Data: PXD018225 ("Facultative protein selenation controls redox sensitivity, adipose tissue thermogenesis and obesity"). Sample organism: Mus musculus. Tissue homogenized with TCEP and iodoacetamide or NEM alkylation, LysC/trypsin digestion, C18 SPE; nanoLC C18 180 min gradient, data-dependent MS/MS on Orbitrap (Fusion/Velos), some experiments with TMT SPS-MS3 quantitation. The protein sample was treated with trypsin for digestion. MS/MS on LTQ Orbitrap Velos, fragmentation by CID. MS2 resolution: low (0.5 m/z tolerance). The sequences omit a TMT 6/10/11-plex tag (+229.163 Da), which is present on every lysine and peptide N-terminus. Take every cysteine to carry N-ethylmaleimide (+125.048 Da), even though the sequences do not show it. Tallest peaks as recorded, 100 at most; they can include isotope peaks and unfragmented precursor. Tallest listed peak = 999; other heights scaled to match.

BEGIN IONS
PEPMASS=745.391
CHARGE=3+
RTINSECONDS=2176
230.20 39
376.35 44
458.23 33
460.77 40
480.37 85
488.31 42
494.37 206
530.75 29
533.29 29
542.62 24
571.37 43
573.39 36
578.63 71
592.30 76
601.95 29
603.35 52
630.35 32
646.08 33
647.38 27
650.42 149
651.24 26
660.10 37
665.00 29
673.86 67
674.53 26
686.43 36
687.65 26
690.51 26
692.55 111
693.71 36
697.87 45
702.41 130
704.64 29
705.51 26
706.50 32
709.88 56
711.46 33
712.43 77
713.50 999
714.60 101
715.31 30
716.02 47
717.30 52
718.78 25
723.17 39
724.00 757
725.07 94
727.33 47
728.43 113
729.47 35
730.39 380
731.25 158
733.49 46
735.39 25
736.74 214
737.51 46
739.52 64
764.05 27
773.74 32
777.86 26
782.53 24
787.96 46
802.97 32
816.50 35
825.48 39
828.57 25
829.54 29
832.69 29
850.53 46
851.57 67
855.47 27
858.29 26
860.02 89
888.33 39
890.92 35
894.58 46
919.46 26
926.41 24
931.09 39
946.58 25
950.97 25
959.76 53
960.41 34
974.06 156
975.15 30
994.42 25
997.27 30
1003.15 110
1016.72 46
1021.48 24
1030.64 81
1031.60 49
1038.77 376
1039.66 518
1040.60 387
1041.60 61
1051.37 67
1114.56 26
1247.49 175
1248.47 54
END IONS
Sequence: GSGAQKPVYCGSCLR (fairly confident, 90%)
Mods: only the fixed ones
Share of listed intensity explained: 13%
Organism: Mus musculus
Assignments: 603.35 = y4 | 888.33 = y6 | 1051.37 = y7 | 1247.49 = y9 | 650.42 = y14^3 | 630.35 = b5 | 494.37 = b6^2 | 860.02 = b12^2 | 974.06 = b13^2 | 1030.64 = b14^2 | 1248.47 = y9 13C